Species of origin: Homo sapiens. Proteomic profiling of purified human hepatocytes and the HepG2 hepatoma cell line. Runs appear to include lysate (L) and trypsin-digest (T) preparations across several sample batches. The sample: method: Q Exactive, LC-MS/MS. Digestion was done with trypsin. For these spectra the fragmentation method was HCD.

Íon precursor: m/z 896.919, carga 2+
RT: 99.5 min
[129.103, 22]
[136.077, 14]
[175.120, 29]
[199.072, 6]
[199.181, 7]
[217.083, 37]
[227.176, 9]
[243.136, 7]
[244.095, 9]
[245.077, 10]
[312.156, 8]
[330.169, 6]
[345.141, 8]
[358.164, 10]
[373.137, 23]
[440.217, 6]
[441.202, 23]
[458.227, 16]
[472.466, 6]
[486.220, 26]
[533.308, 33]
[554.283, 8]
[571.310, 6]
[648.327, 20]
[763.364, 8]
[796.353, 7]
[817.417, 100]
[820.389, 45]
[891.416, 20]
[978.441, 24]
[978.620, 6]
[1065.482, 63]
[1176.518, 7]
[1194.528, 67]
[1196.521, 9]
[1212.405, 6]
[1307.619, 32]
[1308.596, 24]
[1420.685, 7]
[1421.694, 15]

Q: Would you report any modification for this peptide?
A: Yes, specifically deamidation on N3.

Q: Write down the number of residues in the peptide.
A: Peptide length = 18 residues.

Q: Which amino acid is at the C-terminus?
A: Arginine, i.e. R.

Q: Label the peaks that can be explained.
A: y(1) 175.120, int(ES-H2O) 199.072, int(LL-CO) 199.181, int(ES) 217.083, int(LL) 227.176, int(EL) 243.136, b(3) 244.095, int(N[Deamidated]E) 245.077, int(LES-H2O) 312.156, int(LES) 330.169, a(4) 345.141, int(N[Deamidated]EL) 358.164, b(4) 373.137, a(5) 458.227, b(5) 486.220, y(5) 533.308, y(6) 648.327, y(7) 763.364, y(8) 820.389, y(9) 891.416, y(10) 978.441, y(11) 1065.482, y(12)-H2O 1176.518, y(12) 1194.528, y(13) 1307.619, y(14) 1420.685

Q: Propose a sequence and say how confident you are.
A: AGN[Deamidated]ELLESSAGDDASSLR
Chance of being right: 99%
Not ruled out: n/a